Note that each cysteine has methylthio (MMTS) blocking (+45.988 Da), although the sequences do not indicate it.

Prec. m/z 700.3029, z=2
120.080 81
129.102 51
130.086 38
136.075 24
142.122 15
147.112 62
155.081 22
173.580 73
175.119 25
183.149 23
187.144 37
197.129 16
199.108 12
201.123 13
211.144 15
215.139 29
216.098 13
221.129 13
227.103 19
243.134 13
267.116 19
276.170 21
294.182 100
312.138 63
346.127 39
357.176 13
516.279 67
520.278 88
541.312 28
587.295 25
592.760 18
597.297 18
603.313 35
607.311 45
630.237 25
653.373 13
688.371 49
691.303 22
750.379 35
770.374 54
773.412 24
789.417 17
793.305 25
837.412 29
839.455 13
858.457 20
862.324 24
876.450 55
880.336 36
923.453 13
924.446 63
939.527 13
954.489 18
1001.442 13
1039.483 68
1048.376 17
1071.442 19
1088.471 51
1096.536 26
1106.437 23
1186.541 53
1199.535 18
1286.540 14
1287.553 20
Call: CGPGYSTPLEAMK (confidence 99%)
PTMs: only the fixed ones | Theoretical neutral mass: 1398.5982 Da | Matched intensity: 18% | Bonds covered: 6 of 12
What each peak is: 147.112: y1, 688.371: y6, 789.417: y7, 876.450: y8, 1096.536: y10, 597.297: y11++, 129.102: y1-H2O, 130.086: y1-NH3, 691.303: parent-H2O++, 136.075: imm(Y)
Likely also present: LTFDSSFSPNTGK/2 at m/z 700.84, with 215.139: b2, 516.279: y5, 603.313: y6, 750.379: y7, 837.412: y8, 924.446: y9, 1186.541: y11

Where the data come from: Organism(s): Mus musculus. Lacrimal glands lysed in 8 M urea buffer, sonicated; 200 µg protein digested with trypsin/Lys-C on S-Trap; nanoLC (C18, 120 min gradient) on Orbitrap Fusion, DDA top-20 HCD, label-free quantitation. Conditions of this sample: material: lacrimal gland; strain: BALB/c; health: healthy control; time: 38 weeks of age; extract: urea lysate, S-Trap tryptic digest. Enzyme: trypsin. Fragmentation: HCD; instrument: Orbitrap Fusion ETD.